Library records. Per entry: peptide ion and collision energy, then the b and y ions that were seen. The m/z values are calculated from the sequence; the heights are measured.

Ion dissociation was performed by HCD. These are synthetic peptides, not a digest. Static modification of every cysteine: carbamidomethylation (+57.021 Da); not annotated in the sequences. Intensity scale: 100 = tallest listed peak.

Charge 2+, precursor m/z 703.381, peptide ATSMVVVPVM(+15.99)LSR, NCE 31
173.092 5 b(2)
175.119 4 y(1)
260.124 10 b(3)
262.151 2 y(2)
359.699 6 y(6)^2
375.235 1 y(3)
391.165 17 b(4)
409.234 3 y(7)^2
490.233 25 b(5)
522.270 2 y(4)
589.301 14 b(6)
621.339 2 y(5)
688.370 3 b(7)
718.392 100 y(6)
817.460 53 y(7)
916.528 77 y(8)
1015.597 23 y(9)
1146.637 3 y(10)
1233.669 4 y(11)

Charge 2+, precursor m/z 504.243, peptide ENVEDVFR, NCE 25
175.119 12 y(1)
244.093 25 b(2)
322.187 35 y(2)
343.161 6 b(3)
382.701 13 y(6)^2
421.256 23 y(3)
439.722 2 y(7)^2
536.283 80 y(4)
665.325 100 y(5)
764.394 44 y(6)
878.437 3 y(7)

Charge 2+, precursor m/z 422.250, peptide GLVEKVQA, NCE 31
171.113 80 b(2)
218.114 26 y(2)
270.181 8 b(3)
317.182 23 y(3)
337.198 13 y(6)^2
445.277 59 y(4)
574.320 100 y(5)
626.387 12 b(6)
673.388 83 y(6)

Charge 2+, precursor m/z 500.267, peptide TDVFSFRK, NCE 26
147.113 2 y(1)
217.082 56 b(2)
303.214 2 y(2)
316.150 30 b(3)
342.695 6 y(5)^2
392.229 58 y(6)^2
449.743 15 y(7)^2
450.282 6 y(3)
463.219 2 b(4)
537.314 55 y(4)
550.251 1 b(5)
684.383 100 y(5)
783.451 39 y(6)
853.420 3 b(7)
898.478 7 y(7)

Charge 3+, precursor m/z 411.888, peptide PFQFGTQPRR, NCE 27
175.119 6 y(1)
245.128 11 b(2)
357.704 10 y(6)^2
373.187 4 b(3)
428.273 2 y(3)
431.238 35 y(7)^2
495.267 79 y(8)^2
520.255 1 b(4)
568.802 100 y(9)^2
714.401 2 y(6)
861.469 2 y(7)

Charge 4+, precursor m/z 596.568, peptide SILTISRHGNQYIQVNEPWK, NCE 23
147.113 4 y(1)
201.123 9 b(2)
337.169 3 y(5)^2
386.703 4 y(6)^2
403.223 3 b(11)^3
430.245 18 y(3)
450.732 1 y(7)^2
457.577 4 b(12)^3
507.274 1 y(8)^2
537.958 7 b(14)^3
559.287 8 y(4)
604.331 61 b(11)^2
652.010 3 b(17)^3
673.330 38 y(5)
685.862 100 b(12)^2
690.689 5 y(17)^3
728.383 16 y(18)^3
742.404 58 b(13)^2
772.399 37 y(6)
806.434 45 b(14)^2
855.968 12 b(15)^2
900.457 38 y(7)
977.511 3 b(17)^2